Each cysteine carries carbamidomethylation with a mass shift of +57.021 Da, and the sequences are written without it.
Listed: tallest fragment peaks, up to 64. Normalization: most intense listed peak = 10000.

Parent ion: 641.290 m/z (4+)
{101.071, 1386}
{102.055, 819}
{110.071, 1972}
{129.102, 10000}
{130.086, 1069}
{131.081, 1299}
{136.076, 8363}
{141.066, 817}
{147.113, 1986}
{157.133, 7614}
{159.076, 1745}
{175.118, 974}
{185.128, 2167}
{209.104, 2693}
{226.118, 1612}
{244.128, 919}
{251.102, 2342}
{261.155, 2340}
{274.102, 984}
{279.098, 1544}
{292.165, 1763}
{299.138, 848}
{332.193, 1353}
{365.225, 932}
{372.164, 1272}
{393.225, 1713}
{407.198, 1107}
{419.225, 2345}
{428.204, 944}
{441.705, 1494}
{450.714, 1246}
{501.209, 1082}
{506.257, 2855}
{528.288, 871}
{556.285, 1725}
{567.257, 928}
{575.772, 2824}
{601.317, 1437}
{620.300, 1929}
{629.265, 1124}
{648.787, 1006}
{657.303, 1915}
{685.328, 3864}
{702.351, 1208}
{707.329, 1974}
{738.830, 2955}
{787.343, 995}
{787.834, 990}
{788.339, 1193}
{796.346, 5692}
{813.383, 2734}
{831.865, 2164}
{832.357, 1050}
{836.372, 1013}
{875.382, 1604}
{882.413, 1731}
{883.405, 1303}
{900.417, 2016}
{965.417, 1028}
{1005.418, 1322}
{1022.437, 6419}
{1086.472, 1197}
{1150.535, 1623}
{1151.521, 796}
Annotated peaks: 129.10 is y1-H2O | 136.08 is imm. Y | 157.13 is a2 | 1022.44 is y10 | 796.35 is y14²⁺ | 685.33 is b6 | 738.83 is y13²⁺ | 506.26 is y5 | 575.77 is y11²⁺ | 813.38 is b7 | 209.10 is internal AH | 419.23 is y4 | 251.10 is internal DY-CO | 261.16 is y2 | 185.13 is b2 | 831.87 is y15²⁺ | 900.42 is b8 | 147.11 is y1 | 707.33 is y7 | 110.07 is imm. H | 620.30 is y6 | 657.30 is y12²⁺ | 292.17 is internal YK | 159.08 is internal SA | 882.41 is b8-H2O | 556.29 is b5 | 393.23 is b4 | 1150.54 is y11 | 875.38 is y16²⁺ | 279.10 is internal DY | 441.71 is b8-H2O²⁺ | 101.07 is imm. Q | 332.19 is y3 | 1005.42 is y10-NH3 | 883.41 is b8-NH3 | 131.08 is y2²⁺ | 372.16 is internal AHY | 450.71 is b8²⁺ | 1086.47 is b10 | 788.34 is y14-NH3²⁺ isotope | 407.20 is b7²⁺ | 501.21 is internal AHYE | 130.09 is y1-NH3 | 965.42 is y9 | 836.37 is y8 | 648.79 is y12-NH3²⁺ | 787.34 is y14-H2O²⁺ | 787.83 is y14-NH3²⁺ | 274.10 is internal SAD | 567.26 is y11-NH3²⁺ | 244.13 is y2-NH3 | 102.06 is imm. E | 141.07 is internal SA-H2O
Rank 1: AIAHYEQSADYYKGEESNSSANK (prob. 0.99)
Modifications: none
Chemical formula: C109H160N30O42
Matched intensity: 91%
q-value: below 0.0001
Residues whose order the peaks leave open: A1-I2, A3-H4

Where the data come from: Origin (species): Mus musculus. Experimental condition: genotype: wild type; material: bladder; extract: integral membrane fraction (carbonate-extracted); time: adult. Proteins were proteolysed with trypsin.